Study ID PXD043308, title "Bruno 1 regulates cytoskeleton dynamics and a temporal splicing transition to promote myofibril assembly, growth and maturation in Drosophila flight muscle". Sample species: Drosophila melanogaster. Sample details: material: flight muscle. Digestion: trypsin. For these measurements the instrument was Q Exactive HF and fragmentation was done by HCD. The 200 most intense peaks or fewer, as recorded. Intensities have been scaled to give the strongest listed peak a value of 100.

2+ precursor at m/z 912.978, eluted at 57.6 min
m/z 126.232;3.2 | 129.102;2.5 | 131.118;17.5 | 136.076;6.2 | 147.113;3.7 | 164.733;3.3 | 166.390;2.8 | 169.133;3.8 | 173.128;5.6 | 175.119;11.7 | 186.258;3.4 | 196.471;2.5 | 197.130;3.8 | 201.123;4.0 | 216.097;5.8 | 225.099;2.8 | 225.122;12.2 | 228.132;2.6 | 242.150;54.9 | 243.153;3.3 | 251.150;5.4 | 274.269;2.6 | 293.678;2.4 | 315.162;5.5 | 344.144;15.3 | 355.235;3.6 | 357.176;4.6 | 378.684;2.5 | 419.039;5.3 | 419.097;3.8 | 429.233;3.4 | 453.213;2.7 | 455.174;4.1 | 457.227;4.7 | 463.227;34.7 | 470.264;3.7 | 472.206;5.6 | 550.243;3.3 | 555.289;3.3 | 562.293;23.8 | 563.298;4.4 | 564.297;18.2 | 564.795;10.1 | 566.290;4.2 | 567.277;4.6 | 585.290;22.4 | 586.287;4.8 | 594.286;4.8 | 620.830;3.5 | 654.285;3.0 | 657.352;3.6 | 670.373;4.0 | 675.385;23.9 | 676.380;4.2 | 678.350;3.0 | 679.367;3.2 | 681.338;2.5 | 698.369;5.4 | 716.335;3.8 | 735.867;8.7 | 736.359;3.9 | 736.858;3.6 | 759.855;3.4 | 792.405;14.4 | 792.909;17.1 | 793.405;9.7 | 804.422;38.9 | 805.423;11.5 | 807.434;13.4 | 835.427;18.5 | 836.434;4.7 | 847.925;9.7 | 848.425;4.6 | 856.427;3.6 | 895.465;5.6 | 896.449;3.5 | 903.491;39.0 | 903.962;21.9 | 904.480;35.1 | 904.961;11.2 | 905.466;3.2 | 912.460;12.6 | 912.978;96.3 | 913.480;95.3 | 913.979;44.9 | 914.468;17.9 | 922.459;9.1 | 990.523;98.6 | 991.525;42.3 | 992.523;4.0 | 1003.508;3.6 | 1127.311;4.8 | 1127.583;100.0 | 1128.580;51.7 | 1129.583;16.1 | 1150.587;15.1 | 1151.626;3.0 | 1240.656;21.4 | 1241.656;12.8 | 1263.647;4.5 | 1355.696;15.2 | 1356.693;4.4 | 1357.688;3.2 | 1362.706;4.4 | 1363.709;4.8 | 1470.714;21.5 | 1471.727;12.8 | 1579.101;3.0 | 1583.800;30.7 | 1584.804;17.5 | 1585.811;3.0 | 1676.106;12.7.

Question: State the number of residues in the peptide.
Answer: Length: 17 residues.

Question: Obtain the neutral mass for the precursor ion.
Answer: The neutral mass is 1823.941 Da, from (m/z − 1.00728) × 2.

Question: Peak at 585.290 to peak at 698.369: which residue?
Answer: The difference is 113.079, which corresponds to leucine or isoleucine (L/I), residue mass 113.084.

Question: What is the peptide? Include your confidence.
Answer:
  LQLDDIHSVEIVGGSSR | 0.99

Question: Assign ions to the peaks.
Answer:
y(1)+	175.119
int. HS	225.099
b(2)-NH3+	225.122
b(2)+	242.150
b(2)+ isotope	243.153
int. IH	251.150
int. LDD	344.144
b(3)+	355.235
int. QLD	357.176
int. SVEI	429.233
b(8)-NH3++	453.213
int. LDDI	457.227
y(5)+	463.227
b(4)+	470.264
int. QLDD	472.206
y(11)-H2O++	555.289
y(6)+	562.293
y(6)+ isotope	563.298
y(11)++	564.297
y(11)++ isotope	564.795
b(5)-H2O+	567.277
b(5)+	585.290
y(12)++	620.830
a(6)+	670.373
y(7)+	675.385
y(13)++	678.350
b(6)-NH3+	681.338
b(6)+	698.369
y(14)++	735.867
y(15)++	792.405
y(15)++ isotope	792.909
y(15)++ 2nd isotope	793.405
y(8)+	804.422
y(8)+ isotope	805.423
a(7)+	807.434
b(7)+	835.427
b(7)+ isotope	836.434
y(16)-NH3++	847.925
y(16)-NH3++ isotope	848.425
y(16)++	856.427
y(9)+	903.491
precursor-H2O++	903.962
precursor-NH3++	904.480
precursor++	912.978
precursor++ isotope	913.480
precursor++ 2nd isotope	913.979
b(8)+	922.459
y(10)+	990.523
y(10)+ isotope	991.525
y(10)+ 2nd isotope	992.523
b(9)-H2O+	1003.508
y(11)+	1127.583
y(11)+ isotope	1128.580
y(11)+ 2nd isotope	1129.583
b(10)+	1150.587
y(12)+	1240.656
y(12)+ isotope	1241.656
b(11)+	1263.647
y(13)+	1355.696
y(13)+ isotope	1356.693
y(13)+ 2nd isotope	1357.688
b(12)+	1362.706
b(12)+ isotope	1363.709
y(14)+	1470.714
y(14)+ isotope	1471.727
y(15)+	1583.800
y(15)+ isotope	1584.804
y(15)+ 2nd isotope	1585.811

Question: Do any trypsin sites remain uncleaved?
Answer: Zero missed sites.